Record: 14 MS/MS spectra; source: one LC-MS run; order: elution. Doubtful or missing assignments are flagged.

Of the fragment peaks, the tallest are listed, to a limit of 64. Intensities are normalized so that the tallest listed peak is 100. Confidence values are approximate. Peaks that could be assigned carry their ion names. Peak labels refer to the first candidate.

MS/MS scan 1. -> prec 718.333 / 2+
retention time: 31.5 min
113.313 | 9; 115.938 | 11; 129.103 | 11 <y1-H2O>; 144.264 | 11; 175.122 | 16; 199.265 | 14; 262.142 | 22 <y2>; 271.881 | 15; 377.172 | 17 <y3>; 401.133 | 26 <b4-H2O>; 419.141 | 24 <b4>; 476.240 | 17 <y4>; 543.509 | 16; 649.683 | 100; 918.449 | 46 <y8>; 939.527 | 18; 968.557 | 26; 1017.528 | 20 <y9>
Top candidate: DSDTVEAEIVDDK, 0.90

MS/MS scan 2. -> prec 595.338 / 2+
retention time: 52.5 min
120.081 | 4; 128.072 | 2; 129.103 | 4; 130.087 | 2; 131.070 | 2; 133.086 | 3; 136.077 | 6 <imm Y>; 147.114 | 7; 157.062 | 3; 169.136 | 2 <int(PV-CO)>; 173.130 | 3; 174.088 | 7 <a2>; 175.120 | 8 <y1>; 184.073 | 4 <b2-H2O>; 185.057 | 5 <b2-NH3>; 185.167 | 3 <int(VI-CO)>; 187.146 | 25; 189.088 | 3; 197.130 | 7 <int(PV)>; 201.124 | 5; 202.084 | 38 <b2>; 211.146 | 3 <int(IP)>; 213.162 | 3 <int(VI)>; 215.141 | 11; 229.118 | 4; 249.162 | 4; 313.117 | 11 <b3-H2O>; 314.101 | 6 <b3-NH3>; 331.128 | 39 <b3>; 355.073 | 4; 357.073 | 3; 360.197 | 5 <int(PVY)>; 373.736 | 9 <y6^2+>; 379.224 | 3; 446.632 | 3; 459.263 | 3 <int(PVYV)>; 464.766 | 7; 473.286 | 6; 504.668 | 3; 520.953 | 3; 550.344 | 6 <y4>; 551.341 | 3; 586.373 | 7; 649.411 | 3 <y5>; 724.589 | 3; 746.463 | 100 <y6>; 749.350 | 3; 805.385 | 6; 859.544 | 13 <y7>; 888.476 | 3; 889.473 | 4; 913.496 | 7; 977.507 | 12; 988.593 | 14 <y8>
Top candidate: NSEIPVYVIR, 0.99

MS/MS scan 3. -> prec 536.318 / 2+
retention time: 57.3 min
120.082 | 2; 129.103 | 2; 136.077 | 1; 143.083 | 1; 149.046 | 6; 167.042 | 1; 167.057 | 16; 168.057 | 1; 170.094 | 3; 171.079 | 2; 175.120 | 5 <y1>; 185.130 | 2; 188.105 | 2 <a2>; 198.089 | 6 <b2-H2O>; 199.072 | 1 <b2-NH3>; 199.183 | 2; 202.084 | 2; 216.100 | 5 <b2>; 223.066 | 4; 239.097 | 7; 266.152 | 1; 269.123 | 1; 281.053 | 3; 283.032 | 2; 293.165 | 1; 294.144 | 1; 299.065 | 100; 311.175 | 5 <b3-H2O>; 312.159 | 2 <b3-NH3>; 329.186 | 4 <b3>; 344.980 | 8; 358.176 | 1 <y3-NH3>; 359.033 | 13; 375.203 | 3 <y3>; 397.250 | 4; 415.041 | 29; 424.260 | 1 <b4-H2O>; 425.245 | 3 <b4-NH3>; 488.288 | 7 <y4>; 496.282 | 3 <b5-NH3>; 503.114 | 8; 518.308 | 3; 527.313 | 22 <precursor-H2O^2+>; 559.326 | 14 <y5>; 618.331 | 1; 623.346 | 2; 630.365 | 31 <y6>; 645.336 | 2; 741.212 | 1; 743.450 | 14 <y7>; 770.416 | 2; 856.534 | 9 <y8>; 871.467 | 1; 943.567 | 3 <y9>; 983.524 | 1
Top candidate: QSLIAAIAER, 0.99

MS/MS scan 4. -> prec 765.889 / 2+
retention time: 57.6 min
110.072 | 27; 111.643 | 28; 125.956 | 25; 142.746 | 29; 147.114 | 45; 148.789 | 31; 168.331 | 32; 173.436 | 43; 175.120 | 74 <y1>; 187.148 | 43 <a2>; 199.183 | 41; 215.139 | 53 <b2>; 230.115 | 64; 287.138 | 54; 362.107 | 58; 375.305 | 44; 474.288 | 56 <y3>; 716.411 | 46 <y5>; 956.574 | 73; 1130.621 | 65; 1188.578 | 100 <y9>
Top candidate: LTQNDQDELWLR, 0.90

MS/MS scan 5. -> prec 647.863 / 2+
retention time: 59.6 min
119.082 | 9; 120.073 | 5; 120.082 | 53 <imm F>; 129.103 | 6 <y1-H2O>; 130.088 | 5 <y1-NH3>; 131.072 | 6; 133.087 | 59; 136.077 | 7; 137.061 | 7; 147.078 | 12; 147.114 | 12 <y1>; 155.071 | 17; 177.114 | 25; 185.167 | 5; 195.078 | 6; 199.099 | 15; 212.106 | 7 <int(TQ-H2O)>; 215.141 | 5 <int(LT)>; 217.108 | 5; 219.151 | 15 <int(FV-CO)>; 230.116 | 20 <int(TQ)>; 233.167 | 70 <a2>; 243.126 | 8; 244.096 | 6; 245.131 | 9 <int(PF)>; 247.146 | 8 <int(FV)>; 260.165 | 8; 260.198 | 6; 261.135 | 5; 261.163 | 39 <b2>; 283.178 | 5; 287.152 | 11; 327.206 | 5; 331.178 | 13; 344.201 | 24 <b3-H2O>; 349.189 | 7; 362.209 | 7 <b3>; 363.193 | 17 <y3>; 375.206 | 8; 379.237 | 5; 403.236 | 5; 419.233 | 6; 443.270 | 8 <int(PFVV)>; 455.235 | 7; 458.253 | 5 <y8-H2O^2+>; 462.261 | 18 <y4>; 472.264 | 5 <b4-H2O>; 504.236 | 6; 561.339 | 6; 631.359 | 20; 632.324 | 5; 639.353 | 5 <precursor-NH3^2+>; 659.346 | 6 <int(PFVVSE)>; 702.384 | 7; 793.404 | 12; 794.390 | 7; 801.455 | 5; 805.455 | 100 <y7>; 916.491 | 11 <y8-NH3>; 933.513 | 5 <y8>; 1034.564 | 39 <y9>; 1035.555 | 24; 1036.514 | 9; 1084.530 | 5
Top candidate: FLTQPFVVSEK, 0.99

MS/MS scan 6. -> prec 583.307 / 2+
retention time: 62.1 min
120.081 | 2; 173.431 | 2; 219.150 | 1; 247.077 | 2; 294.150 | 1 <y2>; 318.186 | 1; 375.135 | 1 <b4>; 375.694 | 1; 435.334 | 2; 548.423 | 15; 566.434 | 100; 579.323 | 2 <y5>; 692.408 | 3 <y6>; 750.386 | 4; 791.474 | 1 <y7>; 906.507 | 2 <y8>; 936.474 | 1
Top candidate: GAMDVITAIM[+15.9949]K, 0.90

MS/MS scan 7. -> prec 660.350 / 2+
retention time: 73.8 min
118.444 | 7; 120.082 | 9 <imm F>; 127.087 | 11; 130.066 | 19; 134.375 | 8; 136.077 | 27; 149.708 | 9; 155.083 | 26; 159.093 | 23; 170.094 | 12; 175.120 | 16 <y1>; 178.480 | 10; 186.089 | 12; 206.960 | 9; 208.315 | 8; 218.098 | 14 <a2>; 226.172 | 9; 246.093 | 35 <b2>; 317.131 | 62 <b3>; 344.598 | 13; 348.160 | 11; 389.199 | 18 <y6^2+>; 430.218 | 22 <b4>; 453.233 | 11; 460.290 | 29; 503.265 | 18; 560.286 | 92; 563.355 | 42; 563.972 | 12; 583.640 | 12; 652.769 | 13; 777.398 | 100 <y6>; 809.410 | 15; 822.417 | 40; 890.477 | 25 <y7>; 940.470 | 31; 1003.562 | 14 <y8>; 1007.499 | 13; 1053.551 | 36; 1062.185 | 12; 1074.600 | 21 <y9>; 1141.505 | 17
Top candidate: NMALLPFTQER, 0.99

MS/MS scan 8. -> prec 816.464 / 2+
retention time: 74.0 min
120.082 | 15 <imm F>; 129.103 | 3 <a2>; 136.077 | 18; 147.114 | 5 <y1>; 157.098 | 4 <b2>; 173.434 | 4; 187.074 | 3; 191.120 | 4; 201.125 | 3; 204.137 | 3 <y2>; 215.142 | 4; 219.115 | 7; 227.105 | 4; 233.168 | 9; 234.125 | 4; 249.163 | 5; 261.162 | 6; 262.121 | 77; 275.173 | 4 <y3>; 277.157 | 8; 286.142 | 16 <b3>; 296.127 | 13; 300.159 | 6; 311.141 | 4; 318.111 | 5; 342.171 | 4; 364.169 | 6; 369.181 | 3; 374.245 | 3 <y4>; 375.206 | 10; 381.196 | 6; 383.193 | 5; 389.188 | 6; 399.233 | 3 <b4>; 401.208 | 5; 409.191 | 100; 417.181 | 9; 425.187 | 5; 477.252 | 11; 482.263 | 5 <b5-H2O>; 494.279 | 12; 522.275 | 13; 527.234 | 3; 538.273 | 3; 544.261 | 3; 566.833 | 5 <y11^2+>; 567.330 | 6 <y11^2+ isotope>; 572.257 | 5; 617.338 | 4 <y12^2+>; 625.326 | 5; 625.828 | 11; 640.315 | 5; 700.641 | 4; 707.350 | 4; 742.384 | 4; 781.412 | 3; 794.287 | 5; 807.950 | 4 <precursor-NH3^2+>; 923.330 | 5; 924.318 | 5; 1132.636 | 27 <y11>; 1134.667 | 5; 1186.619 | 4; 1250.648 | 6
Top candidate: VGELTPFSNTIVVAGK, 0.99

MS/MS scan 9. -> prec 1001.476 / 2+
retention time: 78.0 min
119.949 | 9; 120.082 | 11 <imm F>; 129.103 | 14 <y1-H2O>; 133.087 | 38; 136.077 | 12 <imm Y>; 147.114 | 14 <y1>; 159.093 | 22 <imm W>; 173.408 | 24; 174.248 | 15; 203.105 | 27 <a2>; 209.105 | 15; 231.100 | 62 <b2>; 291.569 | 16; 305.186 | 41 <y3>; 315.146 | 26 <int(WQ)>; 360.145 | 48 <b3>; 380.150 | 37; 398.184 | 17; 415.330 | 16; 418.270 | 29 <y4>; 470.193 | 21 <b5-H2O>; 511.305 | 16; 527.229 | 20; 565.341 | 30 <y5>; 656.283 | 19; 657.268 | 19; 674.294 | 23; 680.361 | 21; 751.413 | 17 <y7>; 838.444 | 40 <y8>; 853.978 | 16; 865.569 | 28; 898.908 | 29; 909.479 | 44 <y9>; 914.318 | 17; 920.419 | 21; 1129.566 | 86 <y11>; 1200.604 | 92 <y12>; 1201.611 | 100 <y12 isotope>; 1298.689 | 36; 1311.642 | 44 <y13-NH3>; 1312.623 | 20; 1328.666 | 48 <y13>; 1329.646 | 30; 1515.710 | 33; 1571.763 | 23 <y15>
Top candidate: TEEAGWQAGYASADFLGTK, 0.99

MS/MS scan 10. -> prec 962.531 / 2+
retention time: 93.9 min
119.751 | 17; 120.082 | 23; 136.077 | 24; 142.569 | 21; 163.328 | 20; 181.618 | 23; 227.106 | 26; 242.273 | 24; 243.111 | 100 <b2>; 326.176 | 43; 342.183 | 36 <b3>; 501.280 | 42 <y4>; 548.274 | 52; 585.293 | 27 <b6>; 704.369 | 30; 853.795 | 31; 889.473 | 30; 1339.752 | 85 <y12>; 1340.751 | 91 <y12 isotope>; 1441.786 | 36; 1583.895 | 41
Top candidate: NQVAATPILEALAMPQTR, 0.60

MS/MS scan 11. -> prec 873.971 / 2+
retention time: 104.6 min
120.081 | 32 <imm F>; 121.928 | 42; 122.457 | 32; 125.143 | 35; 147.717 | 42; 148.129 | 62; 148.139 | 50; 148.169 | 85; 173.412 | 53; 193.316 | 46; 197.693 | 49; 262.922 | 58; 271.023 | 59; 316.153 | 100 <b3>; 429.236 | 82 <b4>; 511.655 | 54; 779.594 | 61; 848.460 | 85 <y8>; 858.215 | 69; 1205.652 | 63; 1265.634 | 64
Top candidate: SDIILLDEPFASLDAK, 0.60

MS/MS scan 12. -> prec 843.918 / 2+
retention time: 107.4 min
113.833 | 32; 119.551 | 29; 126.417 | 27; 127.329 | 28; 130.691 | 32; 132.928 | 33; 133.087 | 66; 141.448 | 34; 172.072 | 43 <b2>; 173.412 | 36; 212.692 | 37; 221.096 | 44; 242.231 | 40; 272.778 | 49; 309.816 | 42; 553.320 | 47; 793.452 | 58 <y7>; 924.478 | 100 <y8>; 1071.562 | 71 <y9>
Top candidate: GNDDTLFMLVDGYVK, 0.90

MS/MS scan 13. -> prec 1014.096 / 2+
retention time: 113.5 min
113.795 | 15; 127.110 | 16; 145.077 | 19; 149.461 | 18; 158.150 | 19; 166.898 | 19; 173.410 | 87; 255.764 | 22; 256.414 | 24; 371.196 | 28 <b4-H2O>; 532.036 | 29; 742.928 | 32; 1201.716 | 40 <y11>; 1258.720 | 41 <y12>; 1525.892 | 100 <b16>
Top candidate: STISLPVAGPFTGVVVDVLR, 0.60

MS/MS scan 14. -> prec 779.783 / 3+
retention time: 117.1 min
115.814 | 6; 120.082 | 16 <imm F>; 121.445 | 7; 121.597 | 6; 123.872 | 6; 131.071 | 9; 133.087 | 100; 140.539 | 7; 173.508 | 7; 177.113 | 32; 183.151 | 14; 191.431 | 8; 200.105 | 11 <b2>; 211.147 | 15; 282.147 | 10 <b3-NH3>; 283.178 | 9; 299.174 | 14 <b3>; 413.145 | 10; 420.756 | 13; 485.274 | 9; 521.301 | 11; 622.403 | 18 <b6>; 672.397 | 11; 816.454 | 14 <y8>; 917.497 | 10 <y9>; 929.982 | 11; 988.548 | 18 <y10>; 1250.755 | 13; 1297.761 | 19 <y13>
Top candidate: QAVPLLFAEAPLVATGIEADIAK, 0.90

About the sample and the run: Enzyme: trypsin. Run on Orbitrap Fusion, fragmented with HCD.